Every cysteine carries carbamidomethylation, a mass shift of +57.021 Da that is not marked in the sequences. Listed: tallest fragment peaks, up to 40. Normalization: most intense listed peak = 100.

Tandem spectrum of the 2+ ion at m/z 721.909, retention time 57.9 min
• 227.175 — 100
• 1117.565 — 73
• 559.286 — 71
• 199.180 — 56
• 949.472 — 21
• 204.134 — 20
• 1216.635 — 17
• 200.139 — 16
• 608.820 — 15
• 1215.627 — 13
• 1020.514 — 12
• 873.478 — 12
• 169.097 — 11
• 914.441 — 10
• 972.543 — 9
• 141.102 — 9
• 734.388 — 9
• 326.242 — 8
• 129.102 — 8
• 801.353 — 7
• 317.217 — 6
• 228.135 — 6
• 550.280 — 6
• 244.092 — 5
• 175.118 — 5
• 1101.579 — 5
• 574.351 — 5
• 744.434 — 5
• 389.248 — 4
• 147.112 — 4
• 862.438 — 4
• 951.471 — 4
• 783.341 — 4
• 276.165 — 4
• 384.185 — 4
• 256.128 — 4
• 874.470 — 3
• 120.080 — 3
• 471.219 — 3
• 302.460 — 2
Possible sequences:
1) LIVPASQCGSLIGK [99%]
Mods: only the fixed ones
Chemical formula: C63H111N17O19S
Intensity explained: 79%
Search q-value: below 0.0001
Ions assigned:
mz,ion
129.10,y1-H2O
141.10,internal PA-CO
147.11,y1
169.10,internal PA
199.18,a2
204.13,y2
227.18,b2
256.13,internal PAS
317.22,y3
326.24,b3
384.19,internal PASQ
550.28,y11-H2O²⁺
559.29,y11²⁺
574.35,y6
608.82,y12²⁺
734.39,y7
862.44,y8
949.47,y9
1020.51,y10
1117.57,y11
1216.64,y12

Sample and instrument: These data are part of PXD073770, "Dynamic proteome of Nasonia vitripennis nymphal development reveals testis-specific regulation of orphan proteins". In terms of species, the sample is from Nasonia vitripennis. Enzyme: trypsin. The data come from Q Exactive HF.